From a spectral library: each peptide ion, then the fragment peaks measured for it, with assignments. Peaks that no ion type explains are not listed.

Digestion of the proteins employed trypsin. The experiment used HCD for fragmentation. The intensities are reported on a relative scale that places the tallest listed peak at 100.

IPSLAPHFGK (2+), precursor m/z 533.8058
86.095 44 imm(L/I)
129.102 14 y1-H2O
147.112 20 y1
204.136 12 y2
351.207 13 y3
477.263 100 y9++
585.317 39 y5
656.359 29 y6
769.425 11 y7
856.467 49 y8
953.509 20 y9
Assignment confidence: 99%

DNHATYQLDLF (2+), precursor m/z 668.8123
110.071 16 imm(H)
120.080 71 imm(F)
136.075 54 imm(Y)
166.086 36 y1
261.159 25 y2-H2O
279.170 30 y2
367.135 14 b3
438.172 28 b4
539.223 28 b5
684.270 25 b6-H2O
702.283 22 b6
830.344 57 b7
943.430 23 b8
1041.422 17 b9-NH3
1058.453 100 b9
Assignment confidence: 99%